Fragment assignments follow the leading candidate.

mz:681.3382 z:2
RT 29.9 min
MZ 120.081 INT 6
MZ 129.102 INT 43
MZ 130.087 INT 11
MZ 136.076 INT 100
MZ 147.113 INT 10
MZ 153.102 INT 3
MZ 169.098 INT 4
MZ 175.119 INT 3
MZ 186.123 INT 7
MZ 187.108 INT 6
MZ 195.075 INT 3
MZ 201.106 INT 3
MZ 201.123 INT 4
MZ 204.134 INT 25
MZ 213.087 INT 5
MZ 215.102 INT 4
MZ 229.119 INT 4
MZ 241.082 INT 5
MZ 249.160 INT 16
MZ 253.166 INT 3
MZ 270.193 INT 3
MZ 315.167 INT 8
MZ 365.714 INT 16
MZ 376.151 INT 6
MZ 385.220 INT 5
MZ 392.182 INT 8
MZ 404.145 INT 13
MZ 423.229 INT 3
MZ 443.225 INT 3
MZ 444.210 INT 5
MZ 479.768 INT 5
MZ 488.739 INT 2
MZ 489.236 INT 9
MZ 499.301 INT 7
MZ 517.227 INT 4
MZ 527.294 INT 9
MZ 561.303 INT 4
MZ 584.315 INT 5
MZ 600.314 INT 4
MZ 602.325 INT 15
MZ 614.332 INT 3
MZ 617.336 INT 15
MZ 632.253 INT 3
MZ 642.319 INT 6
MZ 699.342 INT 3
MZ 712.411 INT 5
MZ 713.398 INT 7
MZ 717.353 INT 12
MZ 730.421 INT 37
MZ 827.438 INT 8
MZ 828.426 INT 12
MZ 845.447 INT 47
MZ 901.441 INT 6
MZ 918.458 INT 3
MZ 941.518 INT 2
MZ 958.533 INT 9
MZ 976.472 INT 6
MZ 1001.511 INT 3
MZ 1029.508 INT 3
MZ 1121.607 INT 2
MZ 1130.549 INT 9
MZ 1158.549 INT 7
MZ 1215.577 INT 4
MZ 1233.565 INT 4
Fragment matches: 136.076 [imm(Y)] | 845.447 [y7] | 129.102 [y1-H2O] | 730.421 [y6] | 204.134 [y2] | 365.714 [y6 2+] | 617.336 [y5] | 404.145 [b3] | 828.426 [y7-NH3] | 130.087 [y1-NH3] | 147.113 [y1] | 527.294 [int LRQE] | 958.533 [y8] | 1130.549 [a9] | 489.236 [a4] | 827.438 [y7-H2O] | 392.182 [int YID] | 315.167 [y3-H2O] | 713.398 [y6-NH3] | 1158.549 [b9] | 186.123 [y2-H2O] | 901.441 [b7] | 187.108 [y2-NH3] | 376.151 [a3] | 712.411 [y6-H2O] | 213.087 [a2] | 444.210 [y4-NH3] | 241.082 [b2] | 479.768 [y8 2+] | 385.220 [int DLR] | 600.314 [y5-NH3] | 229.119 [int ID] | 561.303 [y9 2+] | 517.227 [b4] | 1215.577 [b10] | 201.123 [int ID-CO] | 423.229 [y7 2+] | 1029.508 [b8] | 270.193 [int LR] | 632.253 [b5] | 443.225 [y4-H2O] | 1001.511 [a8] | 1121.607 [y9]
Shortlist:
- (pyro)-QEYIDLRQEGK - 0.99
Mods: cyclisation to pyroglutamate on the N-terminus; Elemental formula: C59H92N16O21; Calculated monoisotopic mass: 1360.6623 Da; Intensity explained: 82%; Backbone bonds with an ion: 9 of 10; Order not shown by the fragments: Q1-E2

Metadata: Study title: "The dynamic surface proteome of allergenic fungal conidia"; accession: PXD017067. The sample: organism: Alternaria alternata; material: resting conidia. For digestion, trypsin was used. The experiment used Q Exactive as its mass spectrometer.